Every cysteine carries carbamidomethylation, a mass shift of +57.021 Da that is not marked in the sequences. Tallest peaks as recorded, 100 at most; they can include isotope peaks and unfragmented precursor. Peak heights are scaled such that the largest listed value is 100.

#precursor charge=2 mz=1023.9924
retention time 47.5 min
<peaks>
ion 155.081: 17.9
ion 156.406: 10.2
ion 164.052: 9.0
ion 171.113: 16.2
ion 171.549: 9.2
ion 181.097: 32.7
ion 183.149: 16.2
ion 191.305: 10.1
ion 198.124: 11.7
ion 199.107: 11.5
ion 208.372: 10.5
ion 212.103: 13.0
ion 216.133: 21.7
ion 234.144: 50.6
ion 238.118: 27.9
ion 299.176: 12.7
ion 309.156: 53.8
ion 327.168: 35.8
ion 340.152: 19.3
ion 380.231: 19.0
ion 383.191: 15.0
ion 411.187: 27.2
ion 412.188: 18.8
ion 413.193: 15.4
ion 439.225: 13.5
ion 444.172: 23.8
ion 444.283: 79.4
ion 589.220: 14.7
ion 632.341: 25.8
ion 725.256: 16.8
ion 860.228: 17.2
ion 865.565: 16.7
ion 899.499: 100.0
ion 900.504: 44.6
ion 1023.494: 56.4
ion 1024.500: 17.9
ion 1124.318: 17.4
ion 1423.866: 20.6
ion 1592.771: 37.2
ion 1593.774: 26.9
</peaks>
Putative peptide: AGPTQPGSSDSYPGLGMPISK (90%)
Mods: none
Molecular formula: C88H139N23O31S
Precursor mass error: -1.2 ppm
Backbone bonds with an ion: 6 of 20
Organism: Madurella mycetomatis
Precursor neutral mass: 2045.970 Da
Residues whose order the peaks leave open: A1-T4, P6-Y12, P13-L15, G16-M17, P18-I19, S20-K21
Assignments:
- int(GP), 155.081
- int(GL), 171.113
- int(PT-H2O), 181.097
- a3+, 198.124
- int(PT), 199.107
- y2-H2O+, 216.133
- y2+, 234.144
- b4-H2O+, 309.156
- b4+, 327.168
- int(PGSSD), 444.172
- y4+, 444.283
- y6+, 632.341
- y9+, 899.499
- y9+ isotope, 900.504
- y16+, 1592.771
- y16+ isotope, 1593.774

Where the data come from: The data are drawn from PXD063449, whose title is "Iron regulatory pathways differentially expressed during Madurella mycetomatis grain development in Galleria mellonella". Derived from Madurella mycetomatis. The sample: strain: MM55; material: mycelia; treatment: iron limitation; time: 7 days; medium: iron-deplete yeast nitrogen base with glucose and glutamine, pH 6.5; extract: SDS lysate, FASP tryptic digest. Protein cleavage by trypsin. MS2 spectra: HCD, acquired on Q Exactive.